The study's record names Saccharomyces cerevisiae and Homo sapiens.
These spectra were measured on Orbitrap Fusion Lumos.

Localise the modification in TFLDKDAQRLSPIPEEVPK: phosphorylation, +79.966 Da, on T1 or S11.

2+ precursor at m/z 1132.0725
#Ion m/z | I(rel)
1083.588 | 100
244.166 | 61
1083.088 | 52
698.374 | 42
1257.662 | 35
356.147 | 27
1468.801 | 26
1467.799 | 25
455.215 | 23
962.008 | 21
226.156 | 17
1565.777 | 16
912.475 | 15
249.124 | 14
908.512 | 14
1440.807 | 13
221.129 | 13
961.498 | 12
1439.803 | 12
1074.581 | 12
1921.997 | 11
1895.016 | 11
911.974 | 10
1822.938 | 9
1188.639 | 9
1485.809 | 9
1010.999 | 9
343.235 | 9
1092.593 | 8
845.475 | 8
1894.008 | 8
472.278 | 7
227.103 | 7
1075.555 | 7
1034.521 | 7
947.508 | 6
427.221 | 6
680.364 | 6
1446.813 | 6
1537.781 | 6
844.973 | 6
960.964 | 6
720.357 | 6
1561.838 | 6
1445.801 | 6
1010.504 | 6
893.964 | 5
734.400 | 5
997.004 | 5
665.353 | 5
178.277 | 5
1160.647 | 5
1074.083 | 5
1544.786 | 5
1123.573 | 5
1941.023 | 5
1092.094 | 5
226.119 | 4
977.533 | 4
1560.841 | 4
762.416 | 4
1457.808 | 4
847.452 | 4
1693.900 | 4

With the modification on S11 there is a fit to b2 at 249.124, b9 at 1075.555 and b10 at 1188.639; with it on T1 there is not. site: S11 | peptide: TFLDKDAQRLS(ph)PIPEEVPK.

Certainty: near certain
Assignments: 221.129 -> a2, 226.156 -> y2-H2O, 227.103 -> int PE, 244.166 -> y2, 249.124 -> b2, 343.235 -> y3, 356.147 -> int PEE, 455.215 -> int PEEV, 472.278 -> y4, 665.353 -> int PIPEEV, 680.364 -> y6-H2O, 698.374 -> y6, 720.357 -> b6, 734.400 -> b13-H3PO4++, 844.973 -> y15-H3PO4++, 845.475 -> y15-H3PO4++ isotope, 847.452 -> b15-H3PO4++, 893.964 -> y15++, 908.512 -> y8, 911.974 -> b16-H3PO4++, 912.475 -> b16-H3PO4++ isotope, 960.964 -> b16++, 977.533 -> y9-H3PO4, 1010.504 -> b17++, 1010.999 -> b17++ isotope, 1075.555 -> b9, 1083.088 -> p-H3PO4++, 1083.588 -> p-H3PO4++ isotope, 1123.573 -> p-NH3++, 1160.647 -> a10, 1188.639 -> b10, 1257.662 -> b11-H3PO4, 1467.799 -> b13-H3PO4, 1468.801 -> b13-H3PO4 isotope, 1537.781 -> a13, 1560.841 -> y14-H3PO4, 1561.838 -> y14-H3PO4 isotope, 1565.777 -> b13, 1693.900 -> b15-H3PO4, 1822.938 -> b16-H3PO4, 1921.997 -> b17-H3PO4